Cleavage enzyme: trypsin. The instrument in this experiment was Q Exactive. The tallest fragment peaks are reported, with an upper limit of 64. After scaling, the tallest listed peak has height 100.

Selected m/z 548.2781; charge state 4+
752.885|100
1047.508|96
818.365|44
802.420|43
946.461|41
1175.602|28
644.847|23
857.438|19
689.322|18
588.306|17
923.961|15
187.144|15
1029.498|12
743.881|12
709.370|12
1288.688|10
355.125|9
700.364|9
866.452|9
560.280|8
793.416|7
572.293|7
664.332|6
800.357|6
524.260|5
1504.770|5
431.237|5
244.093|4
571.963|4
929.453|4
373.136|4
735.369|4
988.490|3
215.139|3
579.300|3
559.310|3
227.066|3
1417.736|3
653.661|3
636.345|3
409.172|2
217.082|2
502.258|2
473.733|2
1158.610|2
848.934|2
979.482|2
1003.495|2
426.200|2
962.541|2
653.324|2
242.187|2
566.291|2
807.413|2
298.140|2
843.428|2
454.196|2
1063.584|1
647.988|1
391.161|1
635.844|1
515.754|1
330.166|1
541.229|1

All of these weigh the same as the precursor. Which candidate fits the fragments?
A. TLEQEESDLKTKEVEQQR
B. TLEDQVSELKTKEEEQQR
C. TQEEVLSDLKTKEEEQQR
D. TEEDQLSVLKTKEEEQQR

B fits best.

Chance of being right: 0.99
Peak labels: {"431.237": "y3", "560.280": "y4", "689.322": "y5", "818.365": "y6", "946.461": "y7", "473.733": "y7++", "1047.508": "y8", "524.260": "y8++", "1175.602": "y9", "588.306": "y9++", "1288.688": "y10", "644.847": "y10++", "1417.736": "y11", "709.370": "y11++", "1504.770": "y12", "752.885": "y12++", "502.258": "y12+++", "802.420": "y13++", "866.452": "y14++", "923.961": "y15++", "988.490": "y16++", "215.139": "b2", "572.293": "b10++", "800.357": "y6-H2O", "1029.498": "y8-H2O", "579.300": "y9-H2O++", "635.844": "y10-H2O++", "700.364": "y11-H2O++", "743.881": "y12-H2O++", "793.416": "y13-H2O++", "857.438": "y14-H2O++", "979.482": "y16-H2O++", "187.144": "a2", "217.082": "int(SE)", "242.187": "int(LK)", "244.093": "int(DQ)", "330.166": "int(SEL)", "355.125": "int(EDQ-H2O)", "373.136": "int(EDQ)"}